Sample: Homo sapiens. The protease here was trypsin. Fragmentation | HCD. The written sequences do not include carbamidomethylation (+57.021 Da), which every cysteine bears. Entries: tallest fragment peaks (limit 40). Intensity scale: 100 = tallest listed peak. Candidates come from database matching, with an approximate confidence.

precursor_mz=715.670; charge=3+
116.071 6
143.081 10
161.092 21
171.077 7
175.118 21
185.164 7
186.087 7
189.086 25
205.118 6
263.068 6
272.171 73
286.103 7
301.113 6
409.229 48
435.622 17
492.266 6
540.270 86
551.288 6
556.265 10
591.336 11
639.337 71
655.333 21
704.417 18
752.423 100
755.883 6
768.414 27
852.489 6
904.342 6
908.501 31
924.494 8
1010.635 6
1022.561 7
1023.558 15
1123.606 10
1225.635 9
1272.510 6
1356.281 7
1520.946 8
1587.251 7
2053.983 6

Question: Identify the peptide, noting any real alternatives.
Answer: {"TSDGQM(ox)DGLTTNGVLVMHPR": "confident, 99%"}

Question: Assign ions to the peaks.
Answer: 752.423: y6 | 540.270: y4 | 272.171: y2 | 639.337: y5 | 409.229: y3 | 189.086: b2 | 175.118: y1 | 161.092: a2 | 1123.606: y10 | 286.103: b3-H2O | 186.087: internal-GQ | 1022.561: y9 | 171.077: b2-H2O | 205.118: y3(2+) | 263.068: internal-M(ox)D | 301.113: internal-DGQ